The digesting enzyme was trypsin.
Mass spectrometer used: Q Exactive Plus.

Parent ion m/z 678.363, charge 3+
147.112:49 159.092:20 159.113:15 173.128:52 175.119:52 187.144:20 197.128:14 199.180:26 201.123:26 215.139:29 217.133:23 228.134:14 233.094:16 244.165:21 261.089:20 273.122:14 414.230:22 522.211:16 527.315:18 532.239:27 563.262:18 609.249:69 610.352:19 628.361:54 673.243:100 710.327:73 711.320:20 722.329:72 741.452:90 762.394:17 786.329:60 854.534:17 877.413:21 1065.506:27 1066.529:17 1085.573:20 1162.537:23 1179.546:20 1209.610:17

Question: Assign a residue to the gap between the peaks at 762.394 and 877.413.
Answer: Subtraction gives 115.019, which matches the residue mass of asparagine (N) with deamidation (115.027).

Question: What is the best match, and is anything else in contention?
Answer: KGDILTLLNSTN(+0.98)KDWWK
Probability correct: 0.95
Alternatives: none

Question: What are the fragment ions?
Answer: 147.112 -> y1; 159.092 -> immonium W; 414.230 -> b4; 527.315 -> b5; 610.352 -> b6-H2O; 628.361 -> b6; 741.452 -> b7; 762.394 -> y5; 854.534 -> b8; 877.413 -> y6; 1065.506 -> y8; 1162.537 -> y9-NH3; 1179.546 -> y9

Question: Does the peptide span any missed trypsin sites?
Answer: Cleavage was missed after K1 and K13, for a total of 2.

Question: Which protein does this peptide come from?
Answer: Spectrin alpha chain, non-erythrocytic 1 (Sptan1, P16546), residues 990 to 1006.